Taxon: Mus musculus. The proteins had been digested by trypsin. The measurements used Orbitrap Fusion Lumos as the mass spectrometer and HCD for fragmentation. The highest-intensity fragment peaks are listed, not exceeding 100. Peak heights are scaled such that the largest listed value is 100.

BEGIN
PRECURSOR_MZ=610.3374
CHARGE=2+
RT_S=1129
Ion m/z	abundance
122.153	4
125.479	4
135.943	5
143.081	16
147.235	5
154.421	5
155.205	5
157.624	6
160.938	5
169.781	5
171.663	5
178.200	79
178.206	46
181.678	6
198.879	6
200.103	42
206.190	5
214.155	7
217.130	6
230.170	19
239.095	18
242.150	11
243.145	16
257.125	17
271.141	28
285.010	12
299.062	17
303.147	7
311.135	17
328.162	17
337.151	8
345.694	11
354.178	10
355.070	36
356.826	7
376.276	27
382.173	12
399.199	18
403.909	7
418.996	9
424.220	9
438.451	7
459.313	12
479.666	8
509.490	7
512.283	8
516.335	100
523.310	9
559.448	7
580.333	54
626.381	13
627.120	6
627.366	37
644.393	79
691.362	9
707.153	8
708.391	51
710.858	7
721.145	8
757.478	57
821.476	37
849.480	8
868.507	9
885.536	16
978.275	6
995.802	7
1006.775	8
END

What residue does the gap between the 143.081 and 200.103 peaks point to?
That is a gap of 57.022, so it matches glycine (G) (residue mass 57.021).

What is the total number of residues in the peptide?
Length: 10 residues.

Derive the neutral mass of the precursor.
1218.660 Da, obtained as 2 × (m/z − 1.00728).

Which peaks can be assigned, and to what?
376.276 -> y1, 523.310 -> y2, 580.333 -> y3, 708.391 -> y4, 821.476 -> y5, 143.081 -> b2, 200.103 -> b3, 271.141 -> b4, 399.199 -> b5, 512.283 -> b6, 459.313 -> y2-CH4SO, 516.335 -> y3-CH4SO, 644.393 -> y4-CH4SO, 691.362 -> y4-NH3, 757.478 -> y5-CH4SO, 885.536 -> y6-CH4SO, 382.173 -> b5-NH3, 243.145 -> a4, 257.125 -> GAQ internal, 328.162 -> AGAQ internal, 230.170 -> cleaved tag

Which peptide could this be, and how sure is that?
AAGAQIQGM[+15.9949]K[+229.1629] - 99%

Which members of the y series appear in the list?
y1, y2, y3, y4 and y5.

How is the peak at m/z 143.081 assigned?
The peak at m/z 143.081 is the ion b2, which here means the first 2 residues (AA), charge 1+.

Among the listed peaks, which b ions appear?
b2, b3, b4, b5 and b6.

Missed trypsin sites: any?
Zero missed sites.